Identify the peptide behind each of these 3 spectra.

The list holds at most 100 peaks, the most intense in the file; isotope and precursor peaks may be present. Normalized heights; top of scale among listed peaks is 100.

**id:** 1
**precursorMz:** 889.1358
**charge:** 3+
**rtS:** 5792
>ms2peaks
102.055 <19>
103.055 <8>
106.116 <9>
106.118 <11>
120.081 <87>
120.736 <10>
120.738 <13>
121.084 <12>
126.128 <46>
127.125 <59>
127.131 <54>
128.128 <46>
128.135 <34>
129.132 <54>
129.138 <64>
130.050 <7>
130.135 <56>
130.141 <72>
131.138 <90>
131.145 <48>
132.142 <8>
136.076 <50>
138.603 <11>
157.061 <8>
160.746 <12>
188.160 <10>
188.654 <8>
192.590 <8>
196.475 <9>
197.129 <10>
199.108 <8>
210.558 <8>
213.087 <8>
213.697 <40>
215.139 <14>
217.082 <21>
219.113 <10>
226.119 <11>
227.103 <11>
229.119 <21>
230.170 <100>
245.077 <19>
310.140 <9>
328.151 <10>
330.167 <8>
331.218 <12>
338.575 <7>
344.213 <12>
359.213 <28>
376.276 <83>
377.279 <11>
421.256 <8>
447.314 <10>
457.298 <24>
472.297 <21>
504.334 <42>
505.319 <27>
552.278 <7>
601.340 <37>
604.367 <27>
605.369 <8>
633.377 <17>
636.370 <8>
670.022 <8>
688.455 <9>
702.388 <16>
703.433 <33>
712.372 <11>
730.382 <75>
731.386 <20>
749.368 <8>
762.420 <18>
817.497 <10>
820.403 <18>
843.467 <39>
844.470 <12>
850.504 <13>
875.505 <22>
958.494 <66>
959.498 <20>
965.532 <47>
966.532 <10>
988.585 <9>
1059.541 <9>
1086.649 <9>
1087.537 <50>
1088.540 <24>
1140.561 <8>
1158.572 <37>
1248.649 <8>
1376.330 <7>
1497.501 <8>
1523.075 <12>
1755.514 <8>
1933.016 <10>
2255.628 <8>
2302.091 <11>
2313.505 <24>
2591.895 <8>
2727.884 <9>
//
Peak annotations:
- y1, 376.28
- y2, 505.32
- y3, 633.38
- y4, 762.42
- y5, 875.51
- y6, 988.59
- b1, 359.21
- b2, 472.30
- b3, 601.34
- b4, 730.38
- b5, 843.47
- b6, 958.49
- b7, 1087.54
- b8, 1158.57
- b4-H2O, 712.37
- b8-H2O, 1140.56
- a1, 331.22
- a4, 702.39
- a7, 1059.54
- internal SEI, 330.17
- immonium E, 102.06
- immonium F, 120.08
- intact tag, 230.17
- reporter ion, 126.13
- reporter ion, 127.13
- reporter ion, 127.13
- reporter ion, 128.13
- reporter ion, 128.14
- reporter ion, 129.13
- reporter ion, 129.14
- reporter ion, 130.14
- reporter ion, 130.14
- reporter ion, 131.14
- reporter ion, 131.15
- immonium F isotope, 121.08
- reporter ion isotope, 132.14
- y1 isotope, 377.28
- b4 isotope, 731.39
- b5 isotope, 844.47
- b6 isotope, 959.50
- b7 isotope, 1088.54
Best hit: (tmt)-ELEELDEAFGVSEILEQEK(tmt)
Conf.: 0.99
Runners-up: none
Monoisotopic mass: 2664.3788 Da
Error: +2.6 ppm
Bonds covered: 14 of 18

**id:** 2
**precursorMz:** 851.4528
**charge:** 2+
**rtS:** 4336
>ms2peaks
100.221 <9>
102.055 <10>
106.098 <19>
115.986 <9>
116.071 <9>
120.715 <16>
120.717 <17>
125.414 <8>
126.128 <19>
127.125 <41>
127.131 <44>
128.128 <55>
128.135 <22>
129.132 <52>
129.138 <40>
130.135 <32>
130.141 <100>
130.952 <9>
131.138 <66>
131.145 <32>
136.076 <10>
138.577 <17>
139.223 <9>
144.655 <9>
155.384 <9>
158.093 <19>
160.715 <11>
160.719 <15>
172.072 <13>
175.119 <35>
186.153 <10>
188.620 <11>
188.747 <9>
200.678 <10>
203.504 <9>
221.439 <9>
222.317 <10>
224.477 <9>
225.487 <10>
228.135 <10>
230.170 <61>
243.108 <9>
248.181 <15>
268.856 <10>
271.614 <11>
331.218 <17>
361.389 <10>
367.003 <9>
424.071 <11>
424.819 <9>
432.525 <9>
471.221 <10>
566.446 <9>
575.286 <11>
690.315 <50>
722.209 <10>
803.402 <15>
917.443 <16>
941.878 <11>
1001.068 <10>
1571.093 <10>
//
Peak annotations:
- y1, 175.12
- b3, 575.29
- b4, 690.32
- b5, 803.40
- b6, 917.44
- y1-NH3, 158.09
- a1, 331.22
- internal NGA, 243.11
- immonium E, 102.06
- intact tag, 230.17
- reporter ion, 126.13
- reporter ion, 127.13
- reporter ion, 127.13
- reporter ion, 128.13
- reporter ion, 128.14
- reporter ion, 129.13
- reporter ion, 129.14
- reporter ion, 130.14
- reporter ion, 130.14
- reporter ion, 131.14
- reporter ion, 131.15
Best hit: (tmt)-ESEDINAINGALAR
Conf.: 0.90
Runners-up: none
Monoisotopic mass: 1700.8896 Da
Error: +0.8 ppm
Bonds covered: 5 of 13
Taxon: Drosophila melanogaster

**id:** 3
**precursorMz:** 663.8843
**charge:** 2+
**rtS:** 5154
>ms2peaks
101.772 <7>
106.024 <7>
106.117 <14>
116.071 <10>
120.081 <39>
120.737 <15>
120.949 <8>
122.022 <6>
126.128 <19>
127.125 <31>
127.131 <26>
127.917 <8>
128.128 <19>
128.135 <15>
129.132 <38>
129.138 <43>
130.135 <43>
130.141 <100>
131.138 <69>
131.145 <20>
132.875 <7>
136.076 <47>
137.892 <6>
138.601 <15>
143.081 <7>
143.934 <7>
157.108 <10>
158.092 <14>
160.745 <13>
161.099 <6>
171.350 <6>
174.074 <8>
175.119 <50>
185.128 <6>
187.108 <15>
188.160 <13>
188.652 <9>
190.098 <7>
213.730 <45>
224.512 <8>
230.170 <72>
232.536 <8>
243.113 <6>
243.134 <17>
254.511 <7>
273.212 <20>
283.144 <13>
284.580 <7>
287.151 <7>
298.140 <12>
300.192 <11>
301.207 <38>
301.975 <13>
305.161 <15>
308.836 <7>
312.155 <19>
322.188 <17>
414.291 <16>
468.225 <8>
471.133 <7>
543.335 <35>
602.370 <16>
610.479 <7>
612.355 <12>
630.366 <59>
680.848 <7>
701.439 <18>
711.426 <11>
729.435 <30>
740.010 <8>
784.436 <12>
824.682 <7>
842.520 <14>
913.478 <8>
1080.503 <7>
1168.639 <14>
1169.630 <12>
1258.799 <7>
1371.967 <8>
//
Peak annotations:
- y1, 175.12
- y2, 322.19
- y6, 784.44
- y7, 913.48
- b1, 301.21
- b2, 414.29
- b3, 543.34
- b4, 630.37
- b5, 729.44
- b6, 842.52
- y1-H2O, 157.11
- y1-NH3, 158.09
- y2-NH3, 305.16
- y3-NH3, 468.23
- b4-H2O, 612.36
- b5-H2O, 711.43
- a1, 273.21
- a4, 602.37
- a5, 701.44
- internal SV, 187.11
- internal IE, 243.13
- internal SVL, 300.19
- immonium F, 120.08
- immonium Y, 136.08
- intact tag, 230.17
- reporter ion, 126.13
- reporter ion, 127.13
- reporter ion, 127.13
- reporter ion, 128.13
- reporter ion, 128.14
- reporter ion, 129.13
- reporter ion, 129.14
- reporter ion, 130.14
- reporter ion, 130.14
- reporter ion, 131.14
- reporter ion, 131.15
Best hit: (tmt)-AIESVLYFR
Conf.: 0.99
Runners-up: none
Monoisotopic mass: 1325.7546 Da
Error: -0.4 ppm
Bonds covered: 8 of 8
Taxon: Drosophila melanogaster

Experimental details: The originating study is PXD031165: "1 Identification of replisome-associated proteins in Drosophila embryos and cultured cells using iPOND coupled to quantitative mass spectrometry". The biological source of the sample is Drosophila melanogaster. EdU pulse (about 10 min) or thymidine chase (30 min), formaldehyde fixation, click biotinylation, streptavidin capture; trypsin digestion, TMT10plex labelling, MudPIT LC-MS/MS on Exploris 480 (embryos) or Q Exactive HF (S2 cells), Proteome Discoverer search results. The peptides come from proteins digested with trypsin. Fragmented by HCD.